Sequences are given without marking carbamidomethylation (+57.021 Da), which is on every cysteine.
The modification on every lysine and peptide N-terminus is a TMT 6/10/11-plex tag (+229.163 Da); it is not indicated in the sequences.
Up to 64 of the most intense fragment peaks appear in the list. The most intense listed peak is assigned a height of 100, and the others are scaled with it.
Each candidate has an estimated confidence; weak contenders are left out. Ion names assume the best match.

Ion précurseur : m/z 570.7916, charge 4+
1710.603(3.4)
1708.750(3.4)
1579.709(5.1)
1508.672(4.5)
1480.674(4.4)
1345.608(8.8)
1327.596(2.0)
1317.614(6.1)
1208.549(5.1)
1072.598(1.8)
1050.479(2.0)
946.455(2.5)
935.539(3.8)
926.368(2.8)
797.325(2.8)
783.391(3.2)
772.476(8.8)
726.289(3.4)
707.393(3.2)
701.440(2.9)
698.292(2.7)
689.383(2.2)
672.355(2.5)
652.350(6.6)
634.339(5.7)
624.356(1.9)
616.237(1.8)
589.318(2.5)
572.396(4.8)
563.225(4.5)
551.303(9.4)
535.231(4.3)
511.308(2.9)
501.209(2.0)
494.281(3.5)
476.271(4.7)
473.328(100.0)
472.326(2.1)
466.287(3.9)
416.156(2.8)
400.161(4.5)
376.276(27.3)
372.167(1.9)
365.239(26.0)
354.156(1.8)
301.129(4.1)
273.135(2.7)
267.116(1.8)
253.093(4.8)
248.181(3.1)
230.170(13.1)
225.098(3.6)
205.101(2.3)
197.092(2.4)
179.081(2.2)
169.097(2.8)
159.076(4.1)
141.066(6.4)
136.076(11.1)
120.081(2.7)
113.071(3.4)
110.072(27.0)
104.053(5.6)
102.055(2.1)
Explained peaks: 102.055 immonium E; 104.053 immonium M; 110.072 immonium H; 120.081 immonium F; 136.076 immonium Y; 225.098 internal-DH-CO; 230.170 intact tag; 253.093 internal-DH; 273.135 internal-HY-CO; 301.129 internal-HY; 372.167 internal-HYA; 376.276 y1; 400.161 internal-FDH; 416.156 internal-DHY; 473.328 y2; 501.209 internal-HYAE; 551.303 b3; 563.225 internal-YFDH; 572.396 y3; 624.356 a4; 634.339 b4-H2O; 652.350 b4; 701.440 y4; 772.476 y5; 783.391 b5; 935.539 y6; 946.455 b6; 1072.598 y7; 1208.549 b8; 1317.614 a9; 1327.596 b9-H2O; 1345.608 b9; 1480.674 a10; 1508.672 b10; 1579.709 b11; 1708.750 b12
Matches:
#1 GTYTMYFDHYAEVPK | 99%
Mods: only the fixed ones
Theoretical neutral mass: 2279.1338 Da
Precursor error: +1.5 ppm
Share of listed intensity explained: 74%
Bonds covered: 11 of 14
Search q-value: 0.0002
Order taken from the database: G1-Y3, F7-D8

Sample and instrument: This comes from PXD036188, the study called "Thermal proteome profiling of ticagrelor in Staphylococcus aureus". Species: Staphylococcus aureus. The sample: tmt mix: ticagrelor doses and temperatures (2D thermal proteome profiling). Protein digestion was performed with trypsin. For these measurements the instrument was Q Exactive.